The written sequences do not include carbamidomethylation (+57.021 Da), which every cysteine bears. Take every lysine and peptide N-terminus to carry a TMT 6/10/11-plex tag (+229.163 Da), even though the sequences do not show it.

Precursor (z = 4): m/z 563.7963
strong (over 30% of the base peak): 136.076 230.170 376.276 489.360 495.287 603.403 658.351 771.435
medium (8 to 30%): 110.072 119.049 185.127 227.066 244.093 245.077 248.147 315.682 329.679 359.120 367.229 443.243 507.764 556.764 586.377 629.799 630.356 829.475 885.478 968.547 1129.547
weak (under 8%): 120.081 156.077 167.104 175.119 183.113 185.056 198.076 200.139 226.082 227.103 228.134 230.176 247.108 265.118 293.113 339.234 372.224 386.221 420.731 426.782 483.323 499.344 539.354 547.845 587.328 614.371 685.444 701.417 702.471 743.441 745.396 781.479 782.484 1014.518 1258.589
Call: HQYINEDEYEVNLK (99%)
Modifications: only the fixed ones; Mass error: +1.5 ppm; Explained intensity: 80%; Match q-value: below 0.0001; Protein match: Ubiquitin carboxyl-terminal hydrolase 7 (USP7, Q93009); Position in protein: 1048-1061
Marked peaks:
110.072: immonium H
136.076: immonium Y
200.139: IN-CO internal
226.082: NE-H2O internal
227.066: ED-H2O internal
228.134: IN internal
230.170: cleaved tag
244.093: NE internal
245.077: ED internal
248.147: b2^2+
265.118: EY-CO internal
293.113: EY internal
329.679: b3^2+
339.234: a1
359.120: NED internal
367.229: b1
376.276: y1
386.221: b4^2+
443.243: b5^2+
489.360: y2
495.287: b2
507.764: b6^2+
556.764: b7-NH3^2+
586.377: y3-NH3
603.403: y3
629.799: b8^2+
630.356: a3
658.351: b3
685.444: y4-NH3
702.471: y4
743.441: a4
771.435: b4
885.478: b5
1014.518: b6
1129.547: b7
1258.589: b8

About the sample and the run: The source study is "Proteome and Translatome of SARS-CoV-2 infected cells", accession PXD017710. Sample organism: Homo sapiens. Sample details: run type: fraction series; material: cells; fraction: 2. Digested with trypsin. Mass spectrometer Q Exactive HF, fragmentation HCD.